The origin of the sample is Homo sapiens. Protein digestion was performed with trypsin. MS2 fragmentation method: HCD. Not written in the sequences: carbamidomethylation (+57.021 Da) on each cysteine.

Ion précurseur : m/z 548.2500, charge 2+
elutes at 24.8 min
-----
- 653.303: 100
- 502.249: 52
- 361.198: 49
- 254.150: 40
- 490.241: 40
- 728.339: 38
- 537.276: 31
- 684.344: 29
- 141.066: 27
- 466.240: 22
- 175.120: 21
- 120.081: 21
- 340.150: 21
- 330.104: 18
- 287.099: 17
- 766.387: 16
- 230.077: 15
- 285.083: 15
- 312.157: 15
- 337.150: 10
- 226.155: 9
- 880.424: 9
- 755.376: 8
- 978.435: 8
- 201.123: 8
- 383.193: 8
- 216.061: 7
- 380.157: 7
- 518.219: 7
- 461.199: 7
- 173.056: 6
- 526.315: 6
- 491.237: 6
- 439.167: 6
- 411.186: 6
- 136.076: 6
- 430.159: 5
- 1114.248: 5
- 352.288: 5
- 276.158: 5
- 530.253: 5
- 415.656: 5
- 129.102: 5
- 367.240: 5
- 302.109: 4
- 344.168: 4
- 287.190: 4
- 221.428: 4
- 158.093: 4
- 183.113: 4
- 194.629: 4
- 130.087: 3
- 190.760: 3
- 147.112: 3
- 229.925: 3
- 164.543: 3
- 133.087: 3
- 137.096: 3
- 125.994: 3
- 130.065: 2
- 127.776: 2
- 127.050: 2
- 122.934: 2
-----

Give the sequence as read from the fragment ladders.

In neutral form, the 2+ precursor at m/z 548.2500 has a mass of 1094.485 Da.

With water plus a proton (19.018) as the starting point, the y ladder from the C-terminus reads:
y1 175.120: +156.102 = R
y2 361.198: +186.078 = W
y3 490.241: +129.043 = E
y4 653.303: +163.062 = Y
y5 766.387: +113.084 = L/I
y6 880.424: +114.037 = N
The whole peptide (MH+) lies 215.07 above the last y ion, matching an unresolved gap

We read the b series from the N-terminus, starting from a proton (1.007):
b ion 216.061: +215.054 = an unresolved gap
b ion 330.104: +114.043 = N

Combined: [215.054]NLYEWR. These steps give only the mass of each gap. L is written for L/I.

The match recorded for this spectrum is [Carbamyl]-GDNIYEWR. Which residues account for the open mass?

215.054 = [Carbamyl]-GD (calculated 215.054)
The peptide's calculated mass is 1094.478 Da.

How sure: 99%
Identified fragments:
ion	m/z
imm Y	136.076
y1-NH3	158.093
y1	175.120
b2	216.061
a3	302.109
b3	330.104
y2-NH3	344.168
y2	361.198
y3	490.241
y4	653.303
y5	766.387
y6	880.424
y7-NH3	978.435